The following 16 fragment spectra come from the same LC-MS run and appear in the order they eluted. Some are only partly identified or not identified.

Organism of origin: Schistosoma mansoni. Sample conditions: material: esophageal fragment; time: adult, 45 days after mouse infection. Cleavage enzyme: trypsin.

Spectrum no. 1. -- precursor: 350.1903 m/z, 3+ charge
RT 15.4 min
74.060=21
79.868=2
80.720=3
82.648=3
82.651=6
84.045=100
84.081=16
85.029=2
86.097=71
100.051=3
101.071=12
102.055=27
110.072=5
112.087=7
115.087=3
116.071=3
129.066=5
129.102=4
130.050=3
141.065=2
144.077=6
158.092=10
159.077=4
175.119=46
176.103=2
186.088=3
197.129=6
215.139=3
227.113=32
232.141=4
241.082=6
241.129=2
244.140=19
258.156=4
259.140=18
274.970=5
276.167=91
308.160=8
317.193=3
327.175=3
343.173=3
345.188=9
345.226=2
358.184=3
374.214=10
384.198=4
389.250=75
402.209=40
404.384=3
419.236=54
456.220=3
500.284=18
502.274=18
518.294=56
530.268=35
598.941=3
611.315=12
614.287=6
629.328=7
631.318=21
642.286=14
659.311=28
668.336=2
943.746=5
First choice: SRTGQEITR with an M+1 precursor (99%)
Peak assignments: 74.060 -> imm T, 84.045 -> imm E-H2O, 86.097 -> imm L/I, 101.071 -> imm Q, 102.055 -> imm E, 112.087 -> imm R-NH3, 141.065 -> int TG-H2O, 158.092 -> y1-NH3, 159.077 -> int TG, 175.119 -> y1, 186.088 -> int GQ, 197.129 -> int IT-H2O, 215.139 -> int IT, 227.113 -> b2-NH3, 244.140 -> b2, 258.156 -> y2-H2O, 259.140 -> y2-NH3, 276.167 -> y2, 317.193 -> a3, 327.175 -> b3-H2O, 345.188 -> b3, 374.214 -> a4, 384.198 -> b4-H2O, 389.250 -> y3, 402.209 -> b4, 500.284 -> y4-H2O, 502.274 -> a5, 518.294 -> y4, 530.268 -> b5, 629.328 -> y5-NH3, 631.318 -> a6, 642.286 -> b6-NH3, 659.311 -> b6

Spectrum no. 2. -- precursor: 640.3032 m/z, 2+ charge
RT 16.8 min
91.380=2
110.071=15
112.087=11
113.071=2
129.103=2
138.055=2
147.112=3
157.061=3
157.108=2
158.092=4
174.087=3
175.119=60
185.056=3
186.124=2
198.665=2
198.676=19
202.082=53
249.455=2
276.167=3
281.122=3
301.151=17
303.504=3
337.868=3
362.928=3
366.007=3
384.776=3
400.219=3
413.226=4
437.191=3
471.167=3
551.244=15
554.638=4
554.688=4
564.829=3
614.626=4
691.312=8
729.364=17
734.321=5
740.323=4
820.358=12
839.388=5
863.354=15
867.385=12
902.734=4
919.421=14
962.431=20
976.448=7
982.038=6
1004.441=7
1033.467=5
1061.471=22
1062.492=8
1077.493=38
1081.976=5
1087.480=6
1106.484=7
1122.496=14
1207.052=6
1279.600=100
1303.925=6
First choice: SNVVESTQHTR, carrying a sodium ion in place of a proton (+21.982 Da) at an undetermined site (90%)
Peak assignments: 110.071 -> imm H, 112.087 -> imm R-NH3, 157.108 -> y1-H2O, 158.092 -> y1-NH3, 174.087 -> a2, 175.119 -> y1, 185.056 -> b2-NH3, 202.082 -> b2, 276.167 -> y2, 301.151 -> b3, 400.219 -> b4, 413.226 -> y3, 551.244 -> b5, 729.364 -> y6, 839.388 -> a8, 863.354 -> y7-NH3, 867.385 -> b8, 962.431 -> y8-NH3, 976.448 -> a9, 1004.441 -> b9, 1087.480 -> b10-H2O, 1279.600 -> precursor

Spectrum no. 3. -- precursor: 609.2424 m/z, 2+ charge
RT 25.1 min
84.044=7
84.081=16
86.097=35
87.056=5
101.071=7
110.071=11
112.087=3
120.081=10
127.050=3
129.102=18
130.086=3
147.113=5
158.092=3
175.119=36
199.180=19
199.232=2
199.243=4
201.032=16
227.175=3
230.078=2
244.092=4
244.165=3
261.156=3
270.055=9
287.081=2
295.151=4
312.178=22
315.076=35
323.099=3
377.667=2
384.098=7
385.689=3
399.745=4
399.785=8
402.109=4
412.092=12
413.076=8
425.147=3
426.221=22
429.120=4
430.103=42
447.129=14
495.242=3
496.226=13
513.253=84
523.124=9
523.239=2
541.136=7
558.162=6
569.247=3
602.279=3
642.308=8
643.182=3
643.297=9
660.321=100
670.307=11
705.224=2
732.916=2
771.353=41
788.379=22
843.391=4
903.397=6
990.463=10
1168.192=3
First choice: C(pyrocam)GNDQFSNHR (75%)
Peak assignments: 84.044 -> imm Q-NH3, 87.056 -> imm N, 101.071 -> imm Q, 110.071 -> imm H, 112.087 -> imm R-NH3, 120.081 -> imm F, 158.092 -> y1-NH3, 175.119 -> y1, 201.032 -> b2, 230.078 -> int ND, 244.092 -> int DQ, 287.081 -> a3, 295.151 -> y2-NH3, 312.178 -> y2, 315.076 -> b3, 385.689 -> y6-H2O²⁺, 402.109 -> a4, 412.092 -> b4-H2O, 413.076 -> b4-NH3, 426.221 -> y3, 430.103 -> b4, 495.242 -> y4-H2O, 496.226 -> y4-NH3, 513.253 -> y4, 541.136 -> b5-NH3, 558.162 -> b5, 642.308 -> y5-H2O, 643.297 -> y5-NH3, 660.321 -> y5, 705.224 -> b6, 771.353 -> y6-NH3, 788.379 -> y6

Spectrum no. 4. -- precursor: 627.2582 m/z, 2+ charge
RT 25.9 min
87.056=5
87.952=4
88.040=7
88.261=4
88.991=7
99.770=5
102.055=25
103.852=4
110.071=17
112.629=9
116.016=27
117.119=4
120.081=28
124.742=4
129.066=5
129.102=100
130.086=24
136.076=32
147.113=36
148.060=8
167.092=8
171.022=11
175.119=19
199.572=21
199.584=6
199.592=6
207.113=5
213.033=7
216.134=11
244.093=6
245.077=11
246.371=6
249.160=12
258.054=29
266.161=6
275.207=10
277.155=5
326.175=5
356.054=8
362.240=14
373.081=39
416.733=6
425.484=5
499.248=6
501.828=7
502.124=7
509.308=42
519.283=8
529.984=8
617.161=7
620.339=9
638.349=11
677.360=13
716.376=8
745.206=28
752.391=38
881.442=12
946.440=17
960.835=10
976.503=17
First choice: C(cam)N(-nh3)DENEFSKK (75%)
Peak assignments: 87.056 -> imm N, 88.040 -> imm D, 102.055 -> imm E, 120.081 -> imm F, 129.102 -> y1-H2O, 130.086 -> y1-NH3, 147.113 -> y1, 258.054 -> b2, 275.207 -> y2, 356.054 -> b3-NH3, 362.240 -> y3, 373.081 -> b3, 502.124 -> b4, 509.308 -> y4, 620.339 -> y5-H2O, 638.349 -> y5, 745.206 -> b6, 752.391 -> y6, 881.442 -> y7

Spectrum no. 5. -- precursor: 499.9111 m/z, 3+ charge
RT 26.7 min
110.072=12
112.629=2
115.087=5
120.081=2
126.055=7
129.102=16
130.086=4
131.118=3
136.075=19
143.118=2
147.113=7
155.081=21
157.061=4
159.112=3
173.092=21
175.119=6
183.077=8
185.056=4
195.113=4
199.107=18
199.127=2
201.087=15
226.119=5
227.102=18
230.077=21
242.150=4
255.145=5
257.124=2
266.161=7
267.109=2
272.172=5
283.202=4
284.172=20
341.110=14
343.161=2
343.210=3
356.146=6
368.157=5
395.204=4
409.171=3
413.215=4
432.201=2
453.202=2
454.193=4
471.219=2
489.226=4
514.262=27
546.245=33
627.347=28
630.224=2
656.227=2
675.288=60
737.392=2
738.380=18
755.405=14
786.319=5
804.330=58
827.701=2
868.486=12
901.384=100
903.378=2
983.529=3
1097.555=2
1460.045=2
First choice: EAAENN(deam)LQITEHK (65%) or EAAEN(deam)NLQITEHK (35%)
Peak assignments for the leading candidate: 110.072 -> imm H, 129.102 -> y1-H2O, 130.086 -> y1-NH3, 147.113 -> y1, 173.092 -> a2, 183.077 -> b2-H2O, 201.087 -> b2, 266.161 -> y2-H2O, 284.172 -> y2, 343.161 -> int NN(deam)L, 368.157 -> int TEH, 395.204 -> y3-H2O, 413.215 -> y3, 471.219 -> int NN(deam)LQ, 514.262 -> y4, 627.347 -> y5, 737.392 -> y6-H2O, 738.380 -> y6-NH3, 755.405 -> y6, 868.486 -> y7, 1097.555 -> y9

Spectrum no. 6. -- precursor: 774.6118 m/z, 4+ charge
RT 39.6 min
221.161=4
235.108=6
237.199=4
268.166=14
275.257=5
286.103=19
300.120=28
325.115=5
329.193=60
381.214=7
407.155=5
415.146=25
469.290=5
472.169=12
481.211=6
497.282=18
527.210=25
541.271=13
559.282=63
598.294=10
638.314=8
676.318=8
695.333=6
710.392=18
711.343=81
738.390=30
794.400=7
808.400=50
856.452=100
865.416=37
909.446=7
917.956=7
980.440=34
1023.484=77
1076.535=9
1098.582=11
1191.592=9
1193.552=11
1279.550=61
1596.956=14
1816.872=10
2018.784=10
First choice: GRP(ox)GIP(ox)GAP(ox)GDP(ox)GPIGEAGVP(ox)GEDGPP(ox)GPDGPR (35%)
Peak assignments: 268.166 -> int GPI, 286.103 -> int P(ox)GD, 300.120 -> int P(ox)GE, 329.193 -> y3, 381.214 -> int P(ox)GPI, 415.146 -> int P(ox)GED, 469.290 -> a5, 472.169 -> int P(ox)GEDG, 497.282 -> b5, 527.210 -> int P(ox)GAP(ox)GD, 541.271 -> y5, 598.294 -> y6, 710.392 -> a8, 711.343 -> y7, 738.390 -> b8, 808.400 -> y8, 865.416 -> y9, 980.440 -> y10, 1023.484 -> b11, 1193.552 -> b13, 1279.550 -> y13, 1816.872 -> b20

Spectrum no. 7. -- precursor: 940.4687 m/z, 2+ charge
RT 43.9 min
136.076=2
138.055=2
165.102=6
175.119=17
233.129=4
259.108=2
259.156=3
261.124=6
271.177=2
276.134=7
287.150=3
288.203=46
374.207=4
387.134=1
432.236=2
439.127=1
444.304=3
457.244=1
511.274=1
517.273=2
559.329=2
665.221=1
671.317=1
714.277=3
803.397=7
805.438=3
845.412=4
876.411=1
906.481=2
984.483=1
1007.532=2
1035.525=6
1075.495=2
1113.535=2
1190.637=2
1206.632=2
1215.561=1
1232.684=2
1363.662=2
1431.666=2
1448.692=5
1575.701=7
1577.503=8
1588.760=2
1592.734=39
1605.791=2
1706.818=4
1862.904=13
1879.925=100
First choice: RFQPYLTEAQENDLR (99%)
Peak assignments: 136.076 -> imm Y, 175.119 -> y1, 233.129 -> int PY-CO, 261.124 -> int PY, 271.177 -> y2-NH3, 276.134 -> int FQ, 287.150 -> b2-NH3, 288.203 -> y2, 374.207 -> int PYL, 432.236 -> b3, 511.274 -> b4-H2O, 517.273 -> y4, 805.438 -> b6, 845.412 -> y7, 906.481 -> b7, 1007.532 -> a8, 1035.525 -> b8, 1075.495 -> y9, 1363.662 -> b11, 1431.666 -> y12-NH3, 1448.692 -> y12, 1575.701 -> b13-NH3, 1592.734 -> b13, 1706.818 -> y14-NH3, 1879.925 -> precursor

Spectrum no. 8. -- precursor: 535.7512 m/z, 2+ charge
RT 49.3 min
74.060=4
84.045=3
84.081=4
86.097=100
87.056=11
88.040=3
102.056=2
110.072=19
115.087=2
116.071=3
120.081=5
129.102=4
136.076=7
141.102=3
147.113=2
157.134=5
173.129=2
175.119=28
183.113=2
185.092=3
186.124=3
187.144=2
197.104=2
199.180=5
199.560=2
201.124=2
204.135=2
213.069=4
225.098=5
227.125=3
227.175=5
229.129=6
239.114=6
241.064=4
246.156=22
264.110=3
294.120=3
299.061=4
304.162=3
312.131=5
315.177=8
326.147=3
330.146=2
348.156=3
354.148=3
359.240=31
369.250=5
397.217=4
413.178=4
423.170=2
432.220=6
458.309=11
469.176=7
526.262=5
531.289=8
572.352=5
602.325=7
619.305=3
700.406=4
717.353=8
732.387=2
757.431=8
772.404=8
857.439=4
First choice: C(pyrocam)PLDAVQER (75%)
Peak assignments: 84.045 -> imm E-H2O, 86.097 -> imm L/I, 88.040 -> imm D, 102.056 -> imm E, 175.119 -> y1, 213.069 -> a2, 241.064 -> b2, 304.162 -> y2, 354.148 -> b3, 432.220 -> y3, 469.176 -> b4, 531.289 -> y4, 602.325 -> y5, 717.353 -> y6

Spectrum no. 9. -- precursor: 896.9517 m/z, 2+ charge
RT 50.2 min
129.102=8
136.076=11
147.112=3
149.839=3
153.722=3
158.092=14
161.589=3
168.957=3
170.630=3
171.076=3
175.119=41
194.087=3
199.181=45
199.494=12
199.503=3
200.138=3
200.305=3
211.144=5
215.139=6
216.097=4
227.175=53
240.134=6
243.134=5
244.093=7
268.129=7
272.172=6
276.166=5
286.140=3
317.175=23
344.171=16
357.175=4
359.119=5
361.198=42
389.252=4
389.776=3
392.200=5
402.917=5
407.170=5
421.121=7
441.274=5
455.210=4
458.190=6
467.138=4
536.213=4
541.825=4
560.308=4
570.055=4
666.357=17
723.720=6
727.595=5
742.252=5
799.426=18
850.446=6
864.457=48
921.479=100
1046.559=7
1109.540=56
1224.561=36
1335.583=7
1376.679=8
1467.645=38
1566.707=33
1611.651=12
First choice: IIVDQN(deam)GMGPTGGYITR (99%)
Peak assignments: 136.076 -> imm Y, 158.092 -> y1-NH3, 175.119 -> y1, 199.181 -> a2, 215.139 -> int IT, 216.097 -> int TGG, 227.175 -> b2, 244.093 -> int DQ, 276.166 -> y2, 359.119 -> int DQN(deam), 389.252 -> y3, 441.274 -> b4, 458.190 -> int VDQN(deam), 666.357 -> y6, 864.457 -> y8, 921.479 -> y9, 1109.540 -> y11, 1224.561 -> y12, 1467.645 -> y14, 1566.707 -> y15

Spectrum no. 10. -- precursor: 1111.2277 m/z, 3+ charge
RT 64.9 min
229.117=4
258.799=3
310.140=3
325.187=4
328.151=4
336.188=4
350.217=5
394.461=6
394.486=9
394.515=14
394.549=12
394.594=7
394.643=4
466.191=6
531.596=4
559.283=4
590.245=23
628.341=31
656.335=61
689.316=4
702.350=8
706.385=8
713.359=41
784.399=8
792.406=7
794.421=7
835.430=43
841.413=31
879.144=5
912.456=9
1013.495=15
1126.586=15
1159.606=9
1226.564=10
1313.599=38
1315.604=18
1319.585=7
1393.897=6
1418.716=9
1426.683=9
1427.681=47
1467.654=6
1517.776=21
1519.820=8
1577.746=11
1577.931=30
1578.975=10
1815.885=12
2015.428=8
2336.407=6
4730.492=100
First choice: IHVENLEPNITTGVPTEFDVITAGAGPPNNSK (90%)
Peak assignments: 310.140 -> int PTE-H2O, 325.187 -> int PNI, 328.151 -> int PTE, 350.217 -> b3, 559.283 -> y5, 590.245 -> int PTEFD, 656.335 -> y6, 689.316 -> int PTEFDV, 706.385 -> b6, 713.359 -> y7, 784.399 -> y8, 835.430 -> b7, 841.413 -> y9, 912.456 -> y10, 1013.495 -> y11, 1126.586 -> y12, 1159.606 -> b10, 1418.716 -> b13, 1517.776 -> b14

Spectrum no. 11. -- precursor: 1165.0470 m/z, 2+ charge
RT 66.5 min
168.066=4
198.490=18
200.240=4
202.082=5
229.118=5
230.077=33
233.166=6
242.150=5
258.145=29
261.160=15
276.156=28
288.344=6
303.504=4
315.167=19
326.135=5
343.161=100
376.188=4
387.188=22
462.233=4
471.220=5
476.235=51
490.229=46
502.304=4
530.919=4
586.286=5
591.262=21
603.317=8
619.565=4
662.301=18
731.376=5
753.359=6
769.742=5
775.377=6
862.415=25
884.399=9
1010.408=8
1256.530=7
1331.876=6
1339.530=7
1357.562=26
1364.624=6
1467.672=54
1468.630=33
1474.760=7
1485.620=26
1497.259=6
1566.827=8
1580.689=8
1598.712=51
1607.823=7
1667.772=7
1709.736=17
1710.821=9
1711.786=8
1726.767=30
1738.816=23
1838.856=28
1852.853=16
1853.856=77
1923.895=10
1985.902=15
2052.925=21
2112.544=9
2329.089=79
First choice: NDLFLQLQTEQDSLADAEEK with a sodium ion in place of a proton (+21.982 Da) (unlocalised) (90%)
Peak assignments: 202.082 -> a2, 229.118 -> int DL, 230.077 -> b2, 233.166 -> int LF-CO, 242.150 -> int LQ, 258.145 -> y2-H2O, 261.160 -> int LF, 276.156 -> y2, 315.167 -> a3, 326.135 -> b3-NH3, 343.161 -> b3, 376.188 -> int DLF, 387.188 -> y3-H2O, 462.233 -> a4, 476.235 -> y4, 490.229 -> b4, 502.304 -> int LFLQ, 586.286 -> b5-NH3, 591.262 -> y5, 603.317 -> b5, 662.301 -> y6, 731.376 -> b6, 775.377 -> y7, 862.415 -> y8, 1256.530 -> y11, 1357.562 -> y12, 1467.672 -> b12, 1485.620 -> y13, 1580.689 -> y14-H2O, 1598.712 -> y14, 1667.772 -> b14, 1709.736 -> y15-NH3, 1710.821 -> a15, 1726.767 -> y15, 1738.816 -> b15, 1853.856 -> b16, 2329.089 -> precursor

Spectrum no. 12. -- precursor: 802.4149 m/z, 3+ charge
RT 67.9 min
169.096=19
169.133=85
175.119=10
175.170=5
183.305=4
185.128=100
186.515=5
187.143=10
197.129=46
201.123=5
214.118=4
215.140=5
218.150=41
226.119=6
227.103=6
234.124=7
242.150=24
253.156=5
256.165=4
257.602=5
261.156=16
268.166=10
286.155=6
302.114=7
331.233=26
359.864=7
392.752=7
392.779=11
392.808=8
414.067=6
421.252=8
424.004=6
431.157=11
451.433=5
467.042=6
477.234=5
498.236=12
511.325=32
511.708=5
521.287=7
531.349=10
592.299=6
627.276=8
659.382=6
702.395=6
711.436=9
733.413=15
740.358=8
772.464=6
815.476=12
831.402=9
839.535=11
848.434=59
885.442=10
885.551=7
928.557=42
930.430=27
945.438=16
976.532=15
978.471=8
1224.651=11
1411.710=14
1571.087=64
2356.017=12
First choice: ALAPVWDELGETFKN(deam)SDTVIAK (90%)
Peak assignments: 185.128 -> b2, 201.123 -> y2-NH3, 218.150 -> y2, 256.165 -> b3, 268.166 -> int APV, 331.233 -> y3, 431.157 -> int WDE, 498.236 -> int PVWD, 531.349 -> y5, 627.276 -> int PVWDE, 733.413 -> y7, 740.358 -> int PVWDEL, 831.402 -> y8-NH3, 848.434 -> y8, 976.532 -> y9, 1224.651 -> y11

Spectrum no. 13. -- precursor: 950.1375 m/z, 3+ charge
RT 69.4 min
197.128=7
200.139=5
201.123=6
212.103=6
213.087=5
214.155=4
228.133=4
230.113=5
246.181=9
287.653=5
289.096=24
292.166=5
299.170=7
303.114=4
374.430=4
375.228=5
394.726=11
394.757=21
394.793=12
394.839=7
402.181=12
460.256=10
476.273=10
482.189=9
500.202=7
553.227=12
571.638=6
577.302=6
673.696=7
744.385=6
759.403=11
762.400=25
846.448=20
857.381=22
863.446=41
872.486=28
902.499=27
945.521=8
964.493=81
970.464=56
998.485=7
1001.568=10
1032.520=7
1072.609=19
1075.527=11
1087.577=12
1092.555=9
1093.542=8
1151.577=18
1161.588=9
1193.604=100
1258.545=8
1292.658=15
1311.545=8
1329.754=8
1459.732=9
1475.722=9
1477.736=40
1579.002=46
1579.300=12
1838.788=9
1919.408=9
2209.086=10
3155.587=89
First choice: KYS(ph)VLDAIC(cam)QIGQVTQTTGTQTEVK (85%)
Peak assignments: 200.139 -> int QV-CO, 201.123 -> int VT, 212.103 -> int TQ-H2O, 228.133 -> int QV, 230.113 -> int TQ, 246.181 -> y2, 289.096 -> int C(cam)Q, 292.166 -> b2, 299.170 -> int QIG, 375.228 -> y3, 402.181 -> int IC(cam)Q, 460.256 -> b4-H3PO4, 476.273 -> y4, 744.385 -> y7-H2O, 759.403 -> b7-H3PO4, 762.400 -> y7, 857.381 -> b7, 863.446 -> y8, 872.486 -> b8-H3PO4, 964.493 -> y9, 970.464 -> b8, 1032.520 -> b9-H3PO4, 1075.527 -> y10-NH3, 1092.555 -> y10, 1193.604 -> y11, 1258.545 -> b10, 1292.658 -> y12, 1459.732 -> y14-H2O, 1477.736 -> y14

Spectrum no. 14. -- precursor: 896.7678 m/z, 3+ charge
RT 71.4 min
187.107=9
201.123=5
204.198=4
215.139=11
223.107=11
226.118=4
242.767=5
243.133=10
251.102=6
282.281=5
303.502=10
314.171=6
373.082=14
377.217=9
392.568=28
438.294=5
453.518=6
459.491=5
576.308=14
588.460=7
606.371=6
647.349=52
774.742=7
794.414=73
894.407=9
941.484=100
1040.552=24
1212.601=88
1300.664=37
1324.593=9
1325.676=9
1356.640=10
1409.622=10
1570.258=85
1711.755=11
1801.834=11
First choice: LEAM(ox)DN(deam)GKTVESALGDVFFAAQTTR (80%) or LEAM(ox)DNGKTVESALGDVFFAAQTTR with an M+1 precursor (5%)
Peak assignments for the leading candidate: 201.123 -> int TV, 215.139 -> a2, 243.133 -> b2, 314.171 -> b3, 377.217 -> y3, 576.308 -> y5, 647.349 -> y6, 794.414 -> y7, 941.484 -> y8, 1040.552 -> y9, 1212.601 -> y11, 1325.676 -> y12

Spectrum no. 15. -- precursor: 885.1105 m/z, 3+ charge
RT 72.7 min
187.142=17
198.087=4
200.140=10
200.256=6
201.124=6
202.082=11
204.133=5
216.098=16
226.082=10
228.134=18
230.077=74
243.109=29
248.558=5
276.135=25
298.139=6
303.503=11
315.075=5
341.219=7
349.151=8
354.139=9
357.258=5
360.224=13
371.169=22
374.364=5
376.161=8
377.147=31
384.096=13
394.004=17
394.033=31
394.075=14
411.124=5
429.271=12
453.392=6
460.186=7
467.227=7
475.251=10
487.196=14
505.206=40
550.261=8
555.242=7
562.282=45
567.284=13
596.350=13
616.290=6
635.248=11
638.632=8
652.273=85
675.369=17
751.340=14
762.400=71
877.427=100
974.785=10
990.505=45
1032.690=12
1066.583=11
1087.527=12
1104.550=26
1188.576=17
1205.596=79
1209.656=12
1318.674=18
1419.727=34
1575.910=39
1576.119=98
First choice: (cam)-GDFQFVQNQLTITNLDSLSDNVK (75%)
Peak assignments: 198.087 -> int TN-H2O, 200.140 -> int VQ-CO, 201.124 -> int SL, 202.082 -> a2, 216.098 -> int TN, 228.134 -> int VQ, 230.077 -> b2, 243.109 -> int QN, 276.135 -> int FQ, 349.151 -> a3, 360.224 -> y3, 371.169 -> int QNQ, 377.147 -> b3, 429.271 -> int LTIT, 475.251 -> y4, 487.196 -> b4-H2O, 505.206 -> b4, 562.282 -> y5, 635.248 -> b5-NH3, 652.273 -> b5, 675.369 -> y6, 751.340 -> b6, 762.400 -> y7, 877.427 -> y8, 990.505 -> y9, 1087.527 -> y10-NH3, 1104.550 -> y10, 1188.576 -> y11-NH3, 1205.596 -> y11, 1318.674 -> y12, 1419.727 -> y13

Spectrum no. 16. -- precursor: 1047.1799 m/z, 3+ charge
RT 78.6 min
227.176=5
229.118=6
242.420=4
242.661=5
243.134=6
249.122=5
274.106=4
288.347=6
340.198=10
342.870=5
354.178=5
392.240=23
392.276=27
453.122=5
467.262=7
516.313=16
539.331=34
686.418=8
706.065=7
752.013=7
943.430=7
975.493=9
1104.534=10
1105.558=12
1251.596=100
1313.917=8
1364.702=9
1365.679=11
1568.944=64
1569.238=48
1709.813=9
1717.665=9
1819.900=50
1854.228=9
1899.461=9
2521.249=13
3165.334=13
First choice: LLPAANLC(cam)STQFNAGDTIFEC(cam)EGLRVEL with an M+1 precursor (80%)
Peak assignments: 227.176 -> b2, 243.134 -> y2-H2O, 354.178 -> int PAAN, 467.262 -> int PAANL, 516.313 -> y4, 686.418 -> y6, 975.493 -> y8, 1104.534 -> y9, 1251.596 -> y10, 1364.702 -> y11